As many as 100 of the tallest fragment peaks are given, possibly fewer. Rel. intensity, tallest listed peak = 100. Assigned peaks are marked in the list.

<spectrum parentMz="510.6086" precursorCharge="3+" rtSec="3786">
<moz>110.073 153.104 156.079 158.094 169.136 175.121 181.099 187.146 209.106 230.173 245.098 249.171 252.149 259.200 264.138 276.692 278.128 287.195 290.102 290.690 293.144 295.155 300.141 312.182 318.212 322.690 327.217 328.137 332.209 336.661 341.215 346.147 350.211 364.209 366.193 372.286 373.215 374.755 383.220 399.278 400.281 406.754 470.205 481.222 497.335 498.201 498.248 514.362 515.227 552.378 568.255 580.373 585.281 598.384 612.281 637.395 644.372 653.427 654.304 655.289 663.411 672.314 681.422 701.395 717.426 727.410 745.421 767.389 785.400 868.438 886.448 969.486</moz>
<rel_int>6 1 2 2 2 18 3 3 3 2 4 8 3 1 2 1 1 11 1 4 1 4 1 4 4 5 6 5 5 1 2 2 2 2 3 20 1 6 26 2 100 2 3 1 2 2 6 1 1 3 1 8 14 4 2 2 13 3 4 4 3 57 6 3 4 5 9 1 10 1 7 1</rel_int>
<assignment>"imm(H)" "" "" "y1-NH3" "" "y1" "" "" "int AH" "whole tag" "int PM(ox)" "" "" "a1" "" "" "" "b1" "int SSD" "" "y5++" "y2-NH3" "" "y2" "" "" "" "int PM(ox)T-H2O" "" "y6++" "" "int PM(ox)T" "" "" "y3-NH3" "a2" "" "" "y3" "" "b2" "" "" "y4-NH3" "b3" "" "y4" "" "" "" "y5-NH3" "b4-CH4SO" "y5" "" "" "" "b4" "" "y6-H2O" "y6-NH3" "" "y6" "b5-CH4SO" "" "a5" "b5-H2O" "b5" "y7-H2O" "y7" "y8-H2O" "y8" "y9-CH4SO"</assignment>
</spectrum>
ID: (tmt)-GIPM(ox)TLSSDAHR (confidence 0.99)
Modified residues: a TMT 6/10/11-plex tag on the N-terminus and oxidation on M4; Error: +11.0 ppm; Bonds covered: 11 of 11; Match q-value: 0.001; Taxon: Desulfitobacterium hafniense; Observed mass: 1528.804 Da; Order taken from the database: none

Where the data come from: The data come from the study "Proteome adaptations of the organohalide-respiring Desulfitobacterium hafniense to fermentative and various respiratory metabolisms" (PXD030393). The sample comes from Desulfitobacterium hafniense DCB-2. The sample: strain: DCB-2; material: cells; extract: OFF-Gel peptide fraction; fraction: 10. Digestion was done with trypsin. The fragmentation method was HCD, and the measurements were made on Orbitrap Fusion Lumos.